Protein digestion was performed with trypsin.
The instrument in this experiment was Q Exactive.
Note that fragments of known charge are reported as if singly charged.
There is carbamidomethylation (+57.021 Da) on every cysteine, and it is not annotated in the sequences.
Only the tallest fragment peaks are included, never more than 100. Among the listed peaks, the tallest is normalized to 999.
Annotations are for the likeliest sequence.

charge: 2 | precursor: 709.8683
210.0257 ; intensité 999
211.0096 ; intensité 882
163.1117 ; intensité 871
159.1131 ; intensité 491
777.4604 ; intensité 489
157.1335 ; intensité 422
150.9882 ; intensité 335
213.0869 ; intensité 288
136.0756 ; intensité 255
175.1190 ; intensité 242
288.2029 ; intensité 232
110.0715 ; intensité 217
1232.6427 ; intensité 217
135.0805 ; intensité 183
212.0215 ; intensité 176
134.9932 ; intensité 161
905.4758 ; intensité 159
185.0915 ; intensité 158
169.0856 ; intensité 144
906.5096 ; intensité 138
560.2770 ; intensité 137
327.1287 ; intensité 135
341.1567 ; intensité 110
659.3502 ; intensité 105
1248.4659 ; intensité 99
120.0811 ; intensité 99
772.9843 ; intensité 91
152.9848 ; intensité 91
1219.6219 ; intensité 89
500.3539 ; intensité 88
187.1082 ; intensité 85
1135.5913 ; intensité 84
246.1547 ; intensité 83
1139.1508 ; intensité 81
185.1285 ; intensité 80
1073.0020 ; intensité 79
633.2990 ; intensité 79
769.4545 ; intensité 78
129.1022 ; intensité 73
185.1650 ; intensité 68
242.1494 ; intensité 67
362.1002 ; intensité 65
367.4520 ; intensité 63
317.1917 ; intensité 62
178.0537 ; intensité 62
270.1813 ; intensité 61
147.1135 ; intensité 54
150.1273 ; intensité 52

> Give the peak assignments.
175.12  y1 +R
288.20  y2 +I
500.35  y4 +LV
777.46  y7 +GGY
906.51  y8 +E
1135.59  y10 +DN
1232.64  y11 +P
187.11  b2 +SV
159.11  a2
327.13  internal-PDN
136.08  Imm-Y

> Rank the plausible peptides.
{"SVPDNEGGYLVIR": 0.99}

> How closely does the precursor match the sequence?
The error is +1.3 ppm, given a calculated m/z of 709.8673.

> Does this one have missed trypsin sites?
Count: 0.

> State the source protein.
Acetyl-coenzyme A synthetase (acsA, Q31NI7), residues 462 to 474.